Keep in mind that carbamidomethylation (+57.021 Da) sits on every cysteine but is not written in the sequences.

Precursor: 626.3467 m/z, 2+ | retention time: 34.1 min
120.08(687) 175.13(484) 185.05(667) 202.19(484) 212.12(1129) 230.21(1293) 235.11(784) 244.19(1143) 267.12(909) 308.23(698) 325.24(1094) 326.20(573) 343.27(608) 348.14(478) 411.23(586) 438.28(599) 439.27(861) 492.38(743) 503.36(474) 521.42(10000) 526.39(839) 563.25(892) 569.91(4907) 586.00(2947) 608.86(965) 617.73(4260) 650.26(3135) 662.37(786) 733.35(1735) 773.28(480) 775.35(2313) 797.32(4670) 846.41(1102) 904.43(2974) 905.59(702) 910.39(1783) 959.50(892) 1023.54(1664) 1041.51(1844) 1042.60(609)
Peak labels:
| m/z | ion |
|---|---|
| 175.13 | y1 |
| 662.37 | y5 |
| 775.35 | y6 |
| 904.43 | y7 |
| 1041.51 | y8 |
| 521.42 | y8²⁺ |
| 569.91 | y9²⁺ |
| 348.14 | b3 |
| 1023.54 | y8-H2O |
| 617.73 | precursor-H2O²⁺ |
| 905.59 | y7 M+1 |
| 1042.60 | y8 M+1 |
What it could be:
* LPHELCTLIR: confident
Theoretical neutral mass: 1250.6805 Da
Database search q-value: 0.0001
Species: Homo sapiens
Measured neutral mass: 1250.679 Da
Residues whose order the peaks leave open: C6-I9

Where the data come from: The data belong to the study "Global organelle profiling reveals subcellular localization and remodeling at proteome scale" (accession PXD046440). The study covers Homo sapiens and Human coronavirus OC43. The study maps the subcellular location of human proteins by immuno-capture of organelles and subcellular structures from HEK293 cells carrying CRISPR-introduced endogenous tags, followed by mass spectrometry. It also profiles how protein localization changes after infection with coronavirus OC43. A centrifugation-based nuclear/organelle/cytosol fractionation complements the immunoprecipitations. Sample conditions: strain: HEK293; material: cells. Protease: trypsin. Instrument: Orbitrap Fusion Lumos (fragmentation by HCD). Fragment masses are of low resolution, good to about 0.5 m/z.